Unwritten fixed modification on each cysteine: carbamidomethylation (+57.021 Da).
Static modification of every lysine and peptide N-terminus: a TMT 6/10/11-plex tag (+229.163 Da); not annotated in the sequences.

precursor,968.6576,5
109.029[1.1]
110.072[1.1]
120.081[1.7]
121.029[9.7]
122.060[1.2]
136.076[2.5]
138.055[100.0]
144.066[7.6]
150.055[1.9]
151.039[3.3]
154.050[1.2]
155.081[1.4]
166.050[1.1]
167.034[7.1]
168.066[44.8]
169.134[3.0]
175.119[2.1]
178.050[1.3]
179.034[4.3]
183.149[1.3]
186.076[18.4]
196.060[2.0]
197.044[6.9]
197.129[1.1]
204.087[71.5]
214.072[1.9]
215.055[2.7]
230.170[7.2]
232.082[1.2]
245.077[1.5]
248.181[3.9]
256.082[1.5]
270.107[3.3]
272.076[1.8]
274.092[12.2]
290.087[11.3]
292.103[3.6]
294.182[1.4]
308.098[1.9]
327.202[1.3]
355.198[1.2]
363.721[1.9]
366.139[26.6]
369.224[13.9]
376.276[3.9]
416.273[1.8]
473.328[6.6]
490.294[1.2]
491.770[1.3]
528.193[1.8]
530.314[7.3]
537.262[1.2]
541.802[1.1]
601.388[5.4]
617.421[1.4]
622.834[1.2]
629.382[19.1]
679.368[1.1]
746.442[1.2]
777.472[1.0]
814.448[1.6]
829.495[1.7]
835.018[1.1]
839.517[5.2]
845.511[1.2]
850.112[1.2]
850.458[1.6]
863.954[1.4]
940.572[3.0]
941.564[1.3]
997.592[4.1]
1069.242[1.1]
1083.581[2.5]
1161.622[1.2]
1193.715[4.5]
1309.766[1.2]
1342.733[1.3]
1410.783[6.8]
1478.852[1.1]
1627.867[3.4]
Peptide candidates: no confident match

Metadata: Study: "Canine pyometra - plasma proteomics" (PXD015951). Material from Canis lupus familiaris was analysed. Recorded for this sample: material: blood plasma. The protein sample was treated with trypsin for digestion. Data were collected on Q Exactive Plus.